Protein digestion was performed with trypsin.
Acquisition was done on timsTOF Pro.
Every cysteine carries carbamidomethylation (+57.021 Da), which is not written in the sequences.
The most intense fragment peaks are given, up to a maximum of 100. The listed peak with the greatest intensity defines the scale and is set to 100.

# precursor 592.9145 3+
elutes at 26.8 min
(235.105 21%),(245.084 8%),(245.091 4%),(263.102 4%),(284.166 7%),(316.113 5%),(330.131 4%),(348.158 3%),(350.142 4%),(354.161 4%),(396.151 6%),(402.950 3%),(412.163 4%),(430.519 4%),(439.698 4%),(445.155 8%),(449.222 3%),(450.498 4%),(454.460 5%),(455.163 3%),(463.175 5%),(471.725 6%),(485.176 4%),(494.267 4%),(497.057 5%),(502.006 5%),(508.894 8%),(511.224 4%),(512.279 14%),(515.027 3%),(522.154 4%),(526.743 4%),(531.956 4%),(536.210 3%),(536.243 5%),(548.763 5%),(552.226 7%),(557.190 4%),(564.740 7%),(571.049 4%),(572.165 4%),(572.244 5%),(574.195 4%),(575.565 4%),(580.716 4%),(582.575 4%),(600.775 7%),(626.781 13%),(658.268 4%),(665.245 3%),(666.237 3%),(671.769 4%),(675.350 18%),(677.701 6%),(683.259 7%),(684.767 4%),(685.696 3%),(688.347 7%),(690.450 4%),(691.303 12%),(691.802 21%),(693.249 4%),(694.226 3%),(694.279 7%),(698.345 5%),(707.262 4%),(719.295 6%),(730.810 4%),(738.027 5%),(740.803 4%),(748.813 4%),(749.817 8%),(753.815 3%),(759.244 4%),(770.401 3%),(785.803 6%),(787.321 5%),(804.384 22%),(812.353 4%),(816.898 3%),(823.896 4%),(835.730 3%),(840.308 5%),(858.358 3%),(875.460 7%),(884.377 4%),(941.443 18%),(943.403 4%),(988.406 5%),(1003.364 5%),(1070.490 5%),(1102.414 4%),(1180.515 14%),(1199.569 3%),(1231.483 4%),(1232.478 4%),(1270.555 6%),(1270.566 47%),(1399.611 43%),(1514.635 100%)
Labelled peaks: y4 (512.28), y5 (675.35), y6 (804.38), y7 (941.44), y8 (1070.49), y10 (1270.57), y11 (1399.61), y12 (1514.64), b2 (263.10), b6 (707.26), b9 (1102.41), y4-H2O (494.27), y8-H2O^2+ (526.74), y10-H2O^2+ (626.78), y11-H2O^2+ (691.30), y11-NH3^2+ (691.80), y12-H2O^2+ (748.81), b2-H2O (245.09), a2 (235.11), int. DEA (316.11), int. EAE (330.13), int. EEH (396.15), int. DEAE (445.16)
Peptide: DFDEAEEHEYVEHK
P(correct): 0.99
PTMs: none
Chemical formula: C77H105N19O30
Theoretical neutral mass: 1775.7275 Da
Mass error: -3.3 ppm
Measured neutral mass: 1775.722 Da